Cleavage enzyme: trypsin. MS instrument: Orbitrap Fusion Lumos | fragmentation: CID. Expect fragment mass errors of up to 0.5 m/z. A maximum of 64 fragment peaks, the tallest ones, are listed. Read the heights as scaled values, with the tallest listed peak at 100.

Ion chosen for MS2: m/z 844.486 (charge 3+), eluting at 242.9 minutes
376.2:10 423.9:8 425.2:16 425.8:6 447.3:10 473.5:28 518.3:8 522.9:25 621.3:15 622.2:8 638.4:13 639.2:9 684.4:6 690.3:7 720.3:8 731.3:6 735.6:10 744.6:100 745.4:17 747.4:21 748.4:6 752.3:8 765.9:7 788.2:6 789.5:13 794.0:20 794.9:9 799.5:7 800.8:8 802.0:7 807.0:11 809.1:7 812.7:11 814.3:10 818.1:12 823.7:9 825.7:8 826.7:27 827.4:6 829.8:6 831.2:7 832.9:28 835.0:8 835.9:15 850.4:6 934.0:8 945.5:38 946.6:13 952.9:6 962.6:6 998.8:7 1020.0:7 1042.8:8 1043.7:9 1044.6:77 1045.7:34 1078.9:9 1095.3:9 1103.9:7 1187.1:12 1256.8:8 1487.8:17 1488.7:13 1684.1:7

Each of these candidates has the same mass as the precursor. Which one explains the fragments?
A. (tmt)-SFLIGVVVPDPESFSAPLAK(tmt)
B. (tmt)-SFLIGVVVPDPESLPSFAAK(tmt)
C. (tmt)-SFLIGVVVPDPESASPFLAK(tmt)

B
Ion types: b and y; matched: 12 for A, 15 for B and 12 for C.

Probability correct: 99%
Peak annotations:
  376.2 y(1)
  423.9 b(6)++
  425.2 y(6)++
  447.3 y(2)
  518.3 y(3)
  522.9 b(8)++
  638.4 y(10)++
  690.3 b(4)
  744.6 y(12)++
  747.4 b(5)
  748.4 b(5) M+1
  794.0 y(13)++
  832.9 b(14)-H2O++
  934.0 b(16)++
  945.5 b(7)
  946.6 b(7) M+1
  962.6 y(7)
  998.8 b(17)-H2O++
  1044.6 b(8)
  1045.7 b(8) M+1
  1078.9 b(19)++
  1256.8 b(10)
  1487.8 y(12)
  1488.7 y(12) M+1